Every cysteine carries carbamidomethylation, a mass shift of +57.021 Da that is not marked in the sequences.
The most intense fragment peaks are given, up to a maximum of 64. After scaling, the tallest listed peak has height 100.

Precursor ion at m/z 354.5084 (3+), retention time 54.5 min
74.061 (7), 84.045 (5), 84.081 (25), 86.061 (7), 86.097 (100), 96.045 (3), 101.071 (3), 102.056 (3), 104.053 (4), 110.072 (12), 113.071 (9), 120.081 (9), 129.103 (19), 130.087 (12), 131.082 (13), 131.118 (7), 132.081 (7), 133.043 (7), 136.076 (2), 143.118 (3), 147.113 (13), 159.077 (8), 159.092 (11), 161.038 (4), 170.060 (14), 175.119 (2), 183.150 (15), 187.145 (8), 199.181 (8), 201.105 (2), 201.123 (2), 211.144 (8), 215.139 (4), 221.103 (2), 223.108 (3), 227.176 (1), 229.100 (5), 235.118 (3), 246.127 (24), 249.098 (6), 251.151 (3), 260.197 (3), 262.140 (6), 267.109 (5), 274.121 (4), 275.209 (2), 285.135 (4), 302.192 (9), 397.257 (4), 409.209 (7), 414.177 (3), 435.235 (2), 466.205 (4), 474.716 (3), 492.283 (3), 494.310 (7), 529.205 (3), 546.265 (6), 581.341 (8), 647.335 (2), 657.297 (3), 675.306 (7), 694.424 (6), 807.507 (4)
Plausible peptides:
1) LCIEHFDK, probability 0.99
Modified residues: only the fixed ones
Formula: C47H72N12O14S
Mass error: +2.1 ppm
Share of listed intensity explained: 58%
Cleavages seen: 7 of 7
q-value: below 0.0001
Source protein: Zinc transporter ZIP10 (Slc39a10, Q6P5F6)
Position in protein: 377-384
Assignments: y1 147.113, y1++ 74.061, y2 262.140, y3 409.209, y4 546.265, y5 675.306, y7++ 474.716, b2 274.121, y1-H2O 129.103, y1-NH3 130.087, y5-H2O 657.297, y7-NH3++ 466.205, a2 246.127, internal EH-H2O 249.098, internal EH 267.109, internal HF 285.135, internal EHF 414.177, internal EHFD 529.205, imm. E-H2O 84.045, imm. K-NH3 84.081, imm. L/I 86.097, imm. E 102.056, imm. H 110.072, imm. F 120.081, imm. C(cam) 133.043
Apparently also in the isolation window: GTPLISPHIK (3+), giving b2 159.077, y2 260.197, y3 397.257, y4 494.310, y5 581.341, y6 694.424, y7 807.507

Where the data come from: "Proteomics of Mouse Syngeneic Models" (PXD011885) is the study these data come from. The sample is from Mus musculus. Sample details: strain: LLCsr; tumor type: lung cancer; extract: membrane-enriched fraction. Peptides were produced with trypsin as the protease. For these measurements the instrument was Q Exactive and fragmentation was done by HCD.